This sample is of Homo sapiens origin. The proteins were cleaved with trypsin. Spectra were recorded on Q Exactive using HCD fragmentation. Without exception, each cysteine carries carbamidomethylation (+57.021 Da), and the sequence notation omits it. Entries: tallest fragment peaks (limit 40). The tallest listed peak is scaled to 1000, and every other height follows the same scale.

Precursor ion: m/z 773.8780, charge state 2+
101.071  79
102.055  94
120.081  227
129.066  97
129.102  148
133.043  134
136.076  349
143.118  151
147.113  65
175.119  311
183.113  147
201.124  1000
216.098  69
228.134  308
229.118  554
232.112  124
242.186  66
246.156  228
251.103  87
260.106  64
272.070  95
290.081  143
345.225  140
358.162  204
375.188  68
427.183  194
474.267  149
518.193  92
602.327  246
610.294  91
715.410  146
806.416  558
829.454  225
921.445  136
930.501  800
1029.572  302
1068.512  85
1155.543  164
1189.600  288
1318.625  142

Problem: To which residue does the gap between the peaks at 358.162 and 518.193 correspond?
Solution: The residue matching the gap of 160.031 is cysteine (C) with carbamidomethylation, residue mass 160.031.

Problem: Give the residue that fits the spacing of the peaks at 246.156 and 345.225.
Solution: The interval measures 99.069 and matches valine (V), residue mass 99.068.

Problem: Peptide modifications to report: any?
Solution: None to report.

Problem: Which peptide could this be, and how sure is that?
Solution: DLECVTNLQEVAR - 99%

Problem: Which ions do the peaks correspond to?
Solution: a2 at 201.124, y8 at 930.501, b2 at 229.118, y1 at 175.119, internal-NL at 228.134, y9 at 1029.572, y10 at 1189.600, y5 at 602.327, y2 at 246.156, y7 at 829.454, b3 at 358.162, y4 at 474.267, y6 at 715.410, internal-EC at 290.081, y3 at 345.225, immonium C(cam) at 133.043, internal-CV-28 at 232.112, internal-EC-18 at 272.070, immonium E at 102.055, b4 at 518.193, immonium Q at 101.071, internal-TN at 216.098, internal-CV at 260.106

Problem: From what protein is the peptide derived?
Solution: Lysosomal protective protein (CTSA, P10619), residues 253 to 265.

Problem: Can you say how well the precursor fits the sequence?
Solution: Expected m/z 773.8801; deviation -2.8 ppm.

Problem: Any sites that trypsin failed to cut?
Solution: Missed sites: 0.